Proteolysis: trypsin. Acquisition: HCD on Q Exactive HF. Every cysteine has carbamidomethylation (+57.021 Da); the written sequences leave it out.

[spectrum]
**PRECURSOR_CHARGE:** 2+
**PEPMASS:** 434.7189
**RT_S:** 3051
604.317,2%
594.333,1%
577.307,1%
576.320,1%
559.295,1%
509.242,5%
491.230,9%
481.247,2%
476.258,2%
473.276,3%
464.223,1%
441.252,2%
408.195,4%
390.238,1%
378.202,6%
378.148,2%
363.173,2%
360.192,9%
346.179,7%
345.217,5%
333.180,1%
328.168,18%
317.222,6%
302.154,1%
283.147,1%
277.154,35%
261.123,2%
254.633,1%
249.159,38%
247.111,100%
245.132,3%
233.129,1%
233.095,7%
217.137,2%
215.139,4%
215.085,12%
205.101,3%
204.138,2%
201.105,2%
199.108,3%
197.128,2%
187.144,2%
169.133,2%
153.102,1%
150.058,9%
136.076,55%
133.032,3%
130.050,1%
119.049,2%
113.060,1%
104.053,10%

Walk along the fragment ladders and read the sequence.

The precursor's neutral mass is 867.423 Da, given m/z 434.7189 and charge 2+.

y series, C-terminal residue first, counted from water plus a proton (19.018):
y1 150.058: +131.040 = M
y2 247.111: +97.053 = P
y3 360.192: +113.081 = L/I
Interval from the last y ion to the full peptide (MH+): 508.24 = a stretch of undetermined residues

Reading from the N-terminal end, the b series starts at a proton (1.007):
b2 277.154: +276.147 = a gap (could be L/I + Y, in either order)
b3 408.195: +131.041 = M
b4 509.242: +101.047 = T
Taking water and the last b ion from MH+ leaves 341.18 = a stretch of undetermined residues

The steps fix {276.147}MTLPM, where a mass stands for residues that they leave open. Mass does not tell L from I, so L stands for either.

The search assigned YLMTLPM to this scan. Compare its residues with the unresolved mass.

YL accounts for the 276.147 gap (calc. 276.147).
Total: 867.423 Da calculated, 867.423 Da from the precursor.

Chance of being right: 0.90
Peak assignments: 150.058: y1 +M, 247.111: y2 +P, 360.192: y3 +L, 277.154: b2 +YL, 408.195: b3 +M, 509.242: b4 +T, 491.230: b4-H2O, 604.317: b5-H2O, 249.159: a2, 481.247: a4, 187.144: internal-TL-CO, 197.128: internal-TL-H2O, 205.101: internal-MT-CO, 215.085: internal-MT-H2O, 215.139: internal-TL, 217.137: internal-LM-CO, 233.095: internal-MT, 245.132: internal-LM, 328.168: internal-LMT-H2O, 346.179: internal-LMT, 104.053: imm M, 136.076: imm Y